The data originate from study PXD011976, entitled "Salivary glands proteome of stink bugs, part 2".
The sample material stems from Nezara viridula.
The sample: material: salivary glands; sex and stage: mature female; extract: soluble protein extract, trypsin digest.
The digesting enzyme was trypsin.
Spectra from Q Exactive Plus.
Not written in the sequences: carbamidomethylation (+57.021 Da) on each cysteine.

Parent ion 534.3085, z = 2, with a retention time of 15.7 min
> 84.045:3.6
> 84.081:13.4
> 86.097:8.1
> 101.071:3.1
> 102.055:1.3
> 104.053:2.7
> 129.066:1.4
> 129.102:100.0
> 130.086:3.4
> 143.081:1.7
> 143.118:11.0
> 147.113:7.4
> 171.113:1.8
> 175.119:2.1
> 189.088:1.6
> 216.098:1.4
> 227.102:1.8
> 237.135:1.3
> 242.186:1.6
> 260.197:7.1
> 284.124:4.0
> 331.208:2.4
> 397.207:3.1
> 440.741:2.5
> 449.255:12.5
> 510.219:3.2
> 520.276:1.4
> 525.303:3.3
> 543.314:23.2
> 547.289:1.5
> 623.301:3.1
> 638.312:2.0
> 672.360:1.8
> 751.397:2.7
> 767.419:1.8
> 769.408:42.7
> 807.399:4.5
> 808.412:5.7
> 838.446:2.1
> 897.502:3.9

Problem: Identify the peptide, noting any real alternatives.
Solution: GIKPEPGEIK - 0.99

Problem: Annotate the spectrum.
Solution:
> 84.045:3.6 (imm(E-H2O))
> 84.081:13.4 (imm(K-NH3))
> 86.097:8.1 (imm(L/I))
> 101.071:3.1 (?)
> 102.055:1.3 (imm(E))
> 104.053:2.7 (?)
> 129.066:1.4 (?)
> 129.102:100.0 (y1-H2O)
> 130.086:3.4 (y1-NH3)
> 143.081:1.7 (?)
> 143.118:11.0 (a2)
> 147.113:7.4 (y1)
> 171.113:1.8 (b2)
> 175.119:2.1 (?)
> 189.088:1.6 (?)
> 216.098:1.4 (?)
> 227.102:1.8 (int PE)
> 237.135:1.3 (?)
> 242.186:1.6 (y2-H2O)
> 260.197:7.1 (y2)
> 284.124:4.0 (int EPG)
> 331.208:2.4 (?)
> 397.207:3.1 (int PGEI)
> 440.741:2.5 (y8-NH3++)
> 449.255:12.5 (y8++)
> 510.219:3.2 (int PEPGE)
> 520.276:1.4 (?)
> 525.303:3.3 (b5)
> 543.314:23.2 (y5)
> 547.289:1.5 (?)
> 623.301:3.1 (int PEPGEI)
> 638.312:2.0 (?)
> 672.360:1.8 (y6)
> 751.397:2.7 (y7-H2O)
> 767.419:1.8 (?)
> 769.408:42.7 (y7)
> 807.399:4.5 (?)
> 808.412:5.7 (b8)
> 838.446:2.1 (?)
> 897.502:3.9 (y8)

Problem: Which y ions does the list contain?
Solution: y1, y2, y5, y6, y7 and y8.

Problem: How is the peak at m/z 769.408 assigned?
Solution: It is y7 at m/z 769.408: the last 7 residues (PEPGEIK), charge 1+.

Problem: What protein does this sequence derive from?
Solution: CSD domain-containing protein (NEZAVI_LOCUS5619, A0A9P0EF43), residues 271 to 280.